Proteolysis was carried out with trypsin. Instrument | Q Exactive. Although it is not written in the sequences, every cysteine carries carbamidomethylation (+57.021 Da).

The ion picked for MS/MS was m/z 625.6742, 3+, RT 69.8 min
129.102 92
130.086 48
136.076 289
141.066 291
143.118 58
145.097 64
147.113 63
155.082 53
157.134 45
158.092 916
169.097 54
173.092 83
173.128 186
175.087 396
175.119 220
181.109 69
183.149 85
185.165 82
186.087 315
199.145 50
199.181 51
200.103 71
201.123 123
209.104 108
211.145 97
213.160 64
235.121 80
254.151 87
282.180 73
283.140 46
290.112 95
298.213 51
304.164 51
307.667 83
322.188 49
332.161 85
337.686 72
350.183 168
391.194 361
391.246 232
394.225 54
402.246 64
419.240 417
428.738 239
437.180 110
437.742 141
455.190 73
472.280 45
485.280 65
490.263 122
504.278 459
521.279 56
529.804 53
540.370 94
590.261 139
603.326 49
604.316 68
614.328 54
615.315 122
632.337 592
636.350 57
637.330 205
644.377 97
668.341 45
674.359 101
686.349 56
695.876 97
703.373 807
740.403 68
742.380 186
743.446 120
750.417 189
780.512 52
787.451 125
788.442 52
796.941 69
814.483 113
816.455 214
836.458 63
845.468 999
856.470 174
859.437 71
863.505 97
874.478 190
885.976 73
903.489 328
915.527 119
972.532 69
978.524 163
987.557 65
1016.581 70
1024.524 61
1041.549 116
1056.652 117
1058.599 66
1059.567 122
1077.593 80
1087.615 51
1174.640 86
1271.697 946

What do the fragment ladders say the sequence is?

Since the precursor at m/z 625.6742 has charge 3+, its neutral mass is 1874.001 Da.

The y series goes from the C-terminus, and its starting value is water plus a proton (19.018):
y1 175.119: +156.101 = R
y2 304.164: +129.045 = E
y3 391.194: +87.030 = S
y4 504.278: +113.084 = L/I
y5 632.337: +128.059 = Q
y6 703.373: +71.036 = A
y7 816.455: +113.082 = L/I
y8 903.489: +87.034 = S
y9 1016.581: +113.092 = L/I
y10 1087.615: +71.034 = A
y11 1174.640: +87.025 = S
y12 1271.697: +97.057 = P
Spacing between the final y ion and MH+: 603.31 = a gap, not read here

Here is the b series, read from the N-terminus and starting from a proton (1.007):
b2 186.087: +185.080 = a gap that may be A + N, or G + Q (this step gives no order)
b3 283.140: +97.053 = P
b? 604.316: +321.176 = a gap, not read here
b? 859.437: +255.121 = a gap, not read here
b? 972.532: +113.095 = L/I
b? 1059.567: +87.035 = S

Sequence with mass gaps: {185.080}P{321.176}PSALSLAQLSER. L = Leu or Ile.

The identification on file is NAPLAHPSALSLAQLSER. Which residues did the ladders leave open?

Gap 185.080 -> NA (185.080)
Gap 321.176 -> LAH (321.180)
Total: 1874.001 Da calculated, 1874.001 Da from the precursor.

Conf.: near certain
Fragment assignments:
158.09	a2
169.10	int(AP)
173.13	int(LS-CO)
175.12	y1
181.11	int(AH-CO)
183.15	int(PL-CO)
186.09	b2
200.10	int(AQ)
201.12	int(LS)
209.10	int(AH)
211.15	int(PL)
235.12	int(HP)
282.18	int(APL)
283.14	b3
304.16	y2
307.67	y5-H2O++
322.19	int(LAH)
391.19	y3
419.24	int(PLAH)
504.28	y4
521.28	b11-H2O++
603.33	int(PLAHPS)
604.32	b6
614.33	y5-H2O
615.32	y5-NH3
632.34	y5
636.35	y12++
686.35	y6-NH3
695.88	y13-H2O++
703.37	y6
740.40	y14++
796.94	y15++
816.46	y7
836.46	y16-H2O++
845.47	y16++
859.44	b9
903.49	y8
972.53	b10
1016.58	y9
1041.55	b11-H2O
1059.57	b11
1087.62	y10
1174.64	y11
1271.70	y12